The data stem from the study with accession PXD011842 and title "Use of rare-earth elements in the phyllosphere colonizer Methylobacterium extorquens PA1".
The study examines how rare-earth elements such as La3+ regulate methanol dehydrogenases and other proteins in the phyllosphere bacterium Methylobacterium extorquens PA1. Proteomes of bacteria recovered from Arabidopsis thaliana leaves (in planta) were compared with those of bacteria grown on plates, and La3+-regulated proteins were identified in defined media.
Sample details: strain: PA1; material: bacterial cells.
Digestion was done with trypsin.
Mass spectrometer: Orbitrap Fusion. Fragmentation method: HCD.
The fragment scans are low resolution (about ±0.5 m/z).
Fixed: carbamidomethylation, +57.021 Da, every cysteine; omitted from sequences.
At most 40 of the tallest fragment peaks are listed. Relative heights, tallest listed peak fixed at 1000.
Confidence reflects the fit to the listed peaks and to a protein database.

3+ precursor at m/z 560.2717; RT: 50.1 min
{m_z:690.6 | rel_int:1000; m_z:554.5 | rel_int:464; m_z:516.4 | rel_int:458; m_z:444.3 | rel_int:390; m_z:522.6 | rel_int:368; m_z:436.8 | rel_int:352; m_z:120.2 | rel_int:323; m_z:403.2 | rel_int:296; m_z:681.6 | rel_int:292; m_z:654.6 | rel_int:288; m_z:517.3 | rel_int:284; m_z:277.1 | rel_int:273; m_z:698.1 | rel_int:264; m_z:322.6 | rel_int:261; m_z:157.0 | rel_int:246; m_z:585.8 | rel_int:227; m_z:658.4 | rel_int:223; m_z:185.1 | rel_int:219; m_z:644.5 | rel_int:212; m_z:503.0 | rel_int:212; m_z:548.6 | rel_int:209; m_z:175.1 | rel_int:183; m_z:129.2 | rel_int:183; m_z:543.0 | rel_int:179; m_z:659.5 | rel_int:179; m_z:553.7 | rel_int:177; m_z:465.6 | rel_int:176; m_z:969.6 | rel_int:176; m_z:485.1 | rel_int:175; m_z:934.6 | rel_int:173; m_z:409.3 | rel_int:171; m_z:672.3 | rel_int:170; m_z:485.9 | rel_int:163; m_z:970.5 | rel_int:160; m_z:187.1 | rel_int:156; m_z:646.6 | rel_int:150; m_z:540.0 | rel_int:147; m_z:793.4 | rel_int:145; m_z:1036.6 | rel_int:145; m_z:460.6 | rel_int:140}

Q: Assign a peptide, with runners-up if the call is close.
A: EGLSGEHHFYISFR 99%

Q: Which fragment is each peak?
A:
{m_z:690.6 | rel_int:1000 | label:y11(2+); m_z:554.5 | rel_int:464 | label:n/a; m_z:516.4 | rel_int:458 | label:n/a; m_z:444.3 | rel_int:390 | label:b5; m_z:522.6 | rel_int:368 | label:y4; m_z:436.8 | rel_int:352 | label:n/a; m_z:120.2 | rel_int:323 | label:imm(F); m_z:403.2 | rel_int:296 | label:n/a; m_z:681.6 | rel_int:292 | label:y11-H2O(2+); m_z:654.6 | rel_int:288 | label:n/a; m_z:517.3 | rel_int:284 | label:n/a; m_z:277.1 | rel_int:273 | label:n/a; m_z:698.1 | rel_int:264 | label:n/a; m_z:322.6 | rel_int:261 | label:n/a; m_z:157.0 | rel_int:246 | label:n/a; m_z:585.8 | rel_int:227 | label:n/a; m_z:658.4 | rel_int:223 | label:n/a; m_z:185.1 | rel_int:219 | label:n/a; m_z:644.5 | rel_int:212 | label:n/a; m_z:503.0 | rel_int:212 | label:n/a; m_z:548.6 | rel_int:209 | label:n/a; m_z:175.1 | rel_int:183 | label:y1; m_z:129.2 | rel_int:183 | label:n/a; m_z:543.0 | rel_int:179 | label:n/a; m_z:659.5 | rel_int:179 | label:n/a; m_z:553.7 | rel_int:177 | label:n/a; m_z:465.6 | rel_int:176 | label:n/a; m_z:969.6 | rel_int:176 | label:y7; m_z:485.1 | rel_int:175 | label:n/a; m_z:934.6 | rel_int:173 | label:n/a; m_z:409.3 | rel_int:171 | label:y3; m_z:672.3 | rel_int:170 | label:n/a; m_z:485.9 | rel_int:163 | label:n/a; m_z:970.5 | rel_int:160 | label:n/a; m_z:187.1 | rel_int:156 | label:b2; m_z:646.6 | rel_int:150 | label:n/a; m_z:540.0 | rel_int:147 | label:n/a; m_z:793.4 | rel_int:145 | label:n/a; m_z:1036.6 | rel_int:145 | label:n/a; m_z:460.6 | rel_int:140 | label:n/a}

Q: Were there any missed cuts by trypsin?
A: None present.

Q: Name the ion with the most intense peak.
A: Peak at m/z 690.6, assigned y11(2+): the last 11 residues (SGEHHFYISFR), charge 2+.